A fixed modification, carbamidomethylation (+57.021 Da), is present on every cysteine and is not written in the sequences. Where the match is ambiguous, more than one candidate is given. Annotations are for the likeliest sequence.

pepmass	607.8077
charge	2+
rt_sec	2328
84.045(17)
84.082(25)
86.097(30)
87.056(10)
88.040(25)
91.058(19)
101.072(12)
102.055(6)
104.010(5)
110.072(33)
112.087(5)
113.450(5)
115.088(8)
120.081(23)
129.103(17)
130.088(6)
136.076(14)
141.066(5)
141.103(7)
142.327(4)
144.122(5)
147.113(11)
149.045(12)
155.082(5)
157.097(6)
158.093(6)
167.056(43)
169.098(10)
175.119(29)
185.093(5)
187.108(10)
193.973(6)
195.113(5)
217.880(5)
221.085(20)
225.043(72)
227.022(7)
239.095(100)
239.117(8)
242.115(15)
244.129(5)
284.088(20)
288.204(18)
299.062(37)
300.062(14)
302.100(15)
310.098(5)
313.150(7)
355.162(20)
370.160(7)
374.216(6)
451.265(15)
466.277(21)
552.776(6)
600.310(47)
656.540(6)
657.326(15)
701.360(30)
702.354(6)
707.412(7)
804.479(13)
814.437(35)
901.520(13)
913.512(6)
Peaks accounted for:
- y1 +R, 175.119
- y3 +QA, 374.216
- y5 +PE, 600.310
- y6 +T, 701.360
- y7 +L, 814.437
- y8 +V, 913.512
- b3 +EGD, 302.100
- y1-NH3, 158.093
- b3-H2O, 284.088
- a1, 102.055
- PEQ internal, 355.162
- imm. E-H2O, 84.045
- imm. L/I, 86.097
- imm. D, 88.040
- imm. Q, 101.072
- imm. R-NH3, 112.087
Peptide candidates:
* EGDVLTPEQAR [confident, 99%]
Modifications: none
Molecular formula: C50H83N15O20
Calculated mass: 1213.5939 Da
Matched intensity: 30%
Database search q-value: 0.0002
Observed mass: 1213.601 Da
Order not fixed by the main ion series: E1-D3, P7-E8, Q9-A10

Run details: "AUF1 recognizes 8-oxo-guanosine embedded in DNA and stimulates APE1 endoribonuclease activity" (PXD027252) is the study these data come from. Sampled organism(s): Homo sapiens. The sample: treatment: bait: dsDNA with 8-oxo-riboG. Enzyme: trypsin. Spectra were recorded on Q Exactive using HCD fragmentation.